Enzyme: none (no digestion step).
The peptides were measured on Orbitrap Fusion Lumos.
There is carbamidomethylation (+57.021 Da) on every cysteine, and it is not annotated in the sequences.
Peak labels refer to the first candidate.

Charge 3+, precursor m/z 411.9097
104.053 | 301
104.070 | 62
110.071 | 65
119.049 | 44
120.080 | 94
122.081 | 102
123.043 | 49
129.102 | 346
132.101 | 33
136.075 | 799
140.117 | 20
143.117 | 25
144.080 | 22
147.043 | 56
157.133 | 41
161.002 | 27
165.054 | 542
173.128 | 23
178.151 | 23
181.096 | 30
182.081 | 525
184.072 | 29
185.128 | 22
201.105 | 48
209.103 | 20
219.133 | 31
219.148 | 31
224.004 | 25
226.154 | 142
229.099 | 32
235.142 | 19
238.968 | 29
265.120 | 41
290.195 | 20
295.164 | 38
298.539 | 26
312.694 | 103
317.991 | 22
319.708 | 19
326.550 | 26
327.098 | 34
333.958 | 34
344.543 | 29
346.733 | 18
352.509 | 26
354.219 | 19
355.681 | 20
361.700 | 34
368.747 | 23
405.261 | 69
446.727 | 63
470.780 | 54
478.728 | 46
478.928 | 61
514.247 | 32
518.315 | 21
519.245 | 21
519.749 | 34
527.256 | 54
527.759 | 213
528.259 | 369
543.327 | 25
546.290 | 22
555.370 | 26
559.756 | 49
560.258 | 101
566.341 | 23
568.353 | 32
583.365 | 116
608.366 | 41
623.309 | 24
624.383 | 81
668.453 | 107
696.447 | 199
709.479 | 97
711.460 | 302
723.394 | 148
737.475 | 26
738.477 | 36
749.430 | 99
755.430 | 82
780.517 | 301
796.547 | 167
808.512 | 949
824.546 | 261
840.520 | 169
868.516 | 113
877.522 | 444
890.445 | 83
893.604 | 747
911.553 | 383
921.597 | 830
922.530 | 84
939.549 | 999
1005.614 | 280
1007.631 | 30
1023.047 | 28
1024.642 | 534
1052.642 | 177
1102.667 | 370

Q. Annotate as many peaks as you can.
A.
- 939.549: b8
- 136.075: imm(Y)
- 1024.642: a9
- 182.081: y1
- 877.522: y7
- 911.553: a8
- 1102.667: y9
- 104.053: imm(M)
- 1005.614: y8
- 1052.642: b9
- 840.520: a7
- 868.516: b7
- 749.430: y6
- 922.530: b8-NH3
- 755.430: b6
- 201.105: a2
- 295.164: y2
- 229.099: b2
- 737.475: internal PKKNRI
- 543.327: y9-NH3 2+
- 518.315: b9-NH3 2+

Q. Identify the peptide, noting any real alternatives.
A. MPKKNRIAIY (confidence 99%)

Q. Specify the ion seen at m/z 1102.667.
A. Ion: y9. m/z: 1102.667. Corresponds to the last 9 residues (PKKNRIAIY), charge 1+.

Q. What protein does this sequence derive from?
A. Small ribosomal subunit protein eS10 (RPS10, P46783, Homo sapiens), residues 3 to 12.

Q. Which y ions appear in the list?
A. y1, y2, y6, y7, y8 and y9.